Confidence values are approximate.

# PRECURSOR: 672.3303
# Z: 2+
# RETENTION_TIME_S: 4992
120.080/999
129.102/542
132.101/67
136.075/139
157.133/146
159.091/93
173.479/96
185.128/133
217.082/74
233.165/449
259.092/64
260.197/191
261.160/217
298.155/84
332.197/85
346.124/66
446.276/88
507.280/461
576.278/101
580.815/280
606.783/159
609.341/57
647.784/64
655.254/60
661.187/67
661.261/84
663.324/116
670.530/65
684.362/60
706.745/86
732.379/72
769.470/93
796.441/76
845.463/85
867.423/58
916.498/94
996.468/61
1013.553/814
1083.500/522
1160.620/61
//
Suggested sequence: FLSEEEYWKL
Certainty: 0.99
Precursor error: +1.1 ppm
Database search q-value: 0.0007
Organism: Homo sapiens
Order not fixed by the main ion series: F1-L2
Ion assignments: {"132.101": "y1 +L", "260.197": "y2 +K", "446.276": "y3 +W", "609.341": "y4 +Y", "867.423": "y6 +EE", "996.468": "y7 +E", "1083.500": "y8 +S", "261.160": "b2 +FL", "606.783": "b9 2+", "233.165": "a2", "663.324": "precursor-H2O 2+", "217.082": "internal SE", "259.092": "internal EE", "346.124": "internal SEE", "120.080": "F immonium", "136.075": "Y immonium", "159.091": "W immonium"}

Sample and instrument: Species: Homo sapiens. Recorded for this sample: run type: fraction series; strain: SK-N-MC expressing HLA-A*02:01; material: cells; health: Ewing sarcoma; treatment: interferon gamma; dose: 100 IU/mL; time: 24 h; extract: HLA class I peptides (bb7.2 immunoprecipitation); fraction: 1. The experiment did not involve protease digestion of the sample. Instrument = Orbitrap Fusion; fragmentation = HCD.